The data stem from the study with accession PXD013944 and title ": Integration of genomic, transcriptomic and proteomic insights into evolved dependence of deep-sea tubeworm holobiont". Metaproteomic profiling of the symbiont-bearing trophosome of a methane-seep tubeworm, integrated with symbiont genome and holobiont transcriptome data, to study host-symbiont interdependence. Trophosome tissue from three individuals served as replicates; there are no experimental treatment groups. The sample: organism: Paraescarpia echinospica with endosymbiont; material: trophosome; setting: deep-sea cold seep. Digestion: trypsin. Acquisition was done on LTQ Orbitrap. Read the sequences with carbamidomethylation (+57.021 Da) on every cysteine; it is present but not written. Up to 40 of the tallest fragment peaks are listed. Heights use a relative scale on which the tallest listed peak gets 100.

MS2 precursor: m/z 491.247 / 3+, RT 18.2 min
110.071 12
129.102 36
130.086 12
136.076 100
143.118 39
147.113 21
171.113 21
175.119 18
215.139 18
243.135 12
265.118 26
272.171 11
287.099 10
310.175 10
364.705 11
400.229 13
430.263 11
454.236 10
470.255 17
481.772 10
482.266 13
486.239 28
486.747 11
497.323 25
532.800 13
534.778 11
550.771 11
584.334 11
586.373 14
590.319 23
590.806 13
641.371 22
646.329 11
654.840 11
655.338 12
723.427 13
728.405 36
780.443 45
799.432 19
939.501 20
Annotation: 147.113 (y1 +K) | 430.263 (y4 +PSV) | 586.373 (y5 +R) | 723.427 (y6 +H) | 780.443 (y7 +G) | 532.800 (y10^2 +GNI) | 590.319 (y11^2 +D) | 654.840 (y12^2 +E) | 129.102 (y1-18) | 130.086 (y1-17) | 646.329 (y12-17^2) | 265.118 (a2) | 143.118 (internal-IG-28) | 171.113 (internal-IG) | 287.099 (internal-DGN) | 110.071 (Imm-H) | 136.076 (Imm-Y) | 655.338 (y12^2 M+1)
What it could be: {"YEDGNIGHRPSVK": 0.99}
Mods: none
Elemental formula: C63H98N20O21
Explained intensity: 55%
Backbone bonds with an ion: 8 of 12
Termini: one end was not made by the enzyme